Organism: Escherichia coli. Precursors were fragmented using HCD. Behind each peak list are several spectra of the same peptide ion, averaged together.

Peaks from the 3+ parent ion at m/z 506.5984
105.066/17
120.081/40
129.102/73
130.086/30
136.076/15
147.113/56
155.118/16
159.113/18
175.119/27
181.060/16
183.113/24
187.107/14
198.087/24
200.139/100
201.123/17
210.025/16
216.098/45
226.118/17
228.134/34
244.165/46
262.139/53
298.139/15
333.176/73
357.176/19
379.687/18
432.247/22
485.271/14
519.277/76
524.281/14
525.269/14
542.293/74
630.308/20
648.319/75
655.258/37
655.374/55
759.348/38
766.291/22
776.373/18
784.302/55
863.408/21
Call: KNELGLSQESVADK (prob. 0.99)
Modifications: none
Chemical formula: C63H108N18O25
Theoretical neutral mass: 1516.7733 Da
Cleavages seen: 10 of 13
Residues the ladder does not order: K1-L4
Marked peaks: y1 147.113; y2 262.139; y3 333.176; y4 432.247; y5 519.277; y6 648.319; y7 776.373; y8 863.408; b4 485.271; b5 542.293; b6 655.374; y1-H2O 129.102; y1-NH3 130.086; y6-H2O 630.308; y7-NH3 759.348; y7-H2O²⁺ 379.687; b2-NH3 226.118; b5-H2O 524.281; b5-NH3 525.269; internal-SV-CO 159.113; internal-LS-H2O 183.113; internal-SV 187.107; internal-SQ-H2O 198.087; internal-LS 201.123; internal-SQ 216.098; internal-NEL 357.176